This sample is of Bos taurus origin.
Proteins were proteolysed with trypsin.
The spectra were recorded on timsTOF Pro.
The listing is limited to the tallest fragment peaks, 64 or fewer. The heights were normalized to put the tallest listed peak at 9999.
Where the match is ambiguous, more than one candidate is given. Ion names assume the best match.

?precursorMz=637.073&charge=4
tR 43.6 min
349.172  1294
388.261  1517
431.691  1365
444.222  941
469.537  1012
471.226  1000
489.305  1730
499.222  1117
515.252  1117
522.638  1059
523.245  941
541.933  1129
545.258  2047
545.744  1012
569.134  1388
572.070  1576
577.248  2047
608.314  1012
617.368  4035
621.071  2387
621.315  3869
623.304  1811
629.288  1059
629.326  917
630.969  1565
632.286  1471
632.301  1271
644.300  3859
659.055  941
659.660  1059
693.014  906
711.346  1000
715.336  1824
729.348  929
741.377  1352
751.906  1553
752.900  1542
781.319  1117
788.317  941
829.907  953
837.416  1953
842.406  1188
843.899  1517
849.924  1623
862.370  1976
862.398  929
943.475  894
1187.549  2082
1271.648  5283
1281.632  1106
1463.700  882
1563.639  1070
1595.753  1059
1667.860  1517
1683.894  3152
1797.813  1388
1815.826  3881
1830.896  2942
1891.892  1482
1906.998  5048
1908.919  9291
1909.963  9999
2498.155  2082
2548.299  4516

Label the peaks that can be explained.
349.172 b7-H2O 2+ | 388.261 y4 | 431.691 b8 2+ | 444.222 b4 | 489.305 y5 | 515.252 b5 | 577.248 b10 2+ | 617.368 y6 | 621.071 precursor-CH4SO 4+ | 644.300 b6 | 715.336 b7 | 751.906 y13-H2O 2+ | 843.899 b14 2+ | 862.370 b8 | 1683.894 y14 | 1797.813 b15-H2O | 1815.826 b15 | 1830.896 y15

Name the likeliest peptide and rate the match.
SRAEAEAM(ox)YQIKYEELQTLAGK
Assignment confidence: secure
Alternative assignments: n/a

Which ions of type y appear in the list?
y4, y5, y6, y14 and y15.